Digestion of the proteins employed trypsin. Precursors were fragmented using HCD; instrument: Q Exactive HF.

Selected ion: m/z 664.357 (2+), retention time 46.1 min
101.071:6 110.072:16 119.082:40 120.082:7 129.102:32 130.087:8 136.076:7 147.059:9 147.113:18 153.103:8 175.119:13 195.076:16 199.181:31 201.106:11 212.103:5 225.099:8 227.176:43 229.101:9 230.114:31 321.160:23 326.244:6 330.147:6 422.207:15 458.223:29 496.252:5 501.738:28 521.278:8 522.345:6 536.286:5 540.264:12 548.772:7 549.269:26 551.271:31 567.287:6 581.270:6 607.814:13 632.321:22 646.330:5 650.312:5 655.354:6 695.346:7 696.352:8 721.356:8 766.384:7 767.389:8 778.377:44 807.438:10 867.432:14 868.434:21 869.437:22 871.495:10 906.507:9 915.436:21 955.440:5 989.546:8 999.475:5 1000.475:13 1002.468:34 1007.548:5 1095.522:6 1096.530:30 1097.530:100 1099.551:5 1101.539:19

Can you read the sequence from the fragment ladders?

Since the precursor at m/z 664.357 has charge 2+, its neutral mass is 1326.699 Da.

The y ions, taken from the C-terminus, build up from water plus a proton (19.018):
y1 147.113: +128.095 = K
y 321.160: +174.047 = maybe S + S
y 422.207: +101.047 = T
y 521.278: +99.071 = V
y 650.312: +129.034 = E
y 721.356: +71.044 = A
y 778.377: +57.021 = G
y 915.436: +137.059 = H
y 1002.468: +87.032 = S
y 1101.539: +99.071 = V
End of the y ladder to MH+: 226.17 = maybe L/I + L/I

b series, N-terminal residue first, counted from a proton (1.007):
b2 227.176: +226.169 = maybe L/I + L/I
b3 326.244: +99.068 = V
b 807.438: +481.194 = a stretch that the mass alone does not identify
b 906.507: +99.069 = V
b 1007.548: +101.041 = T
Mass difference, last b ion to MH+ minus H2O: 302.15 = a stretch that the mass alone does not identify

Putting the steps together: [gap 226.169]VSHGAEVT[gap 174.047]K. This is not a full sequence.

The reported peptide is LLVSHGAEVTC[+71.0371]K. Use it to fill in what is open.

Gap 226.169 -> LL (226.168)
Gap 174.047 -> C[+71.0371] (174.046)
Calculated mass 1326.697 Da; observed 1326.699 Da.

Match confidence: 90%
Marked peaks: 778.38: y7, 227.18: b2, 1002.47: y9, 129.10: y1-18, 199.18: a2, 551.27: y10(2+), 458.22: y8(2+), 501.74: y9(2+), 321.16: y2, 915.44: y8, 1101.54: y10, 147.11: y1, 110.07: immonium H, 422.21: y3, 607.81: y11(2+), 807.44: b8, 906.51: b9, 989.55: b10-18, 521.28: y4, 721.36: y6, 130.09: y1-17, 225.10: int(SH), 655.35: p-18(2+), 326.24: b3, 1007.55: b10, 650.31: y5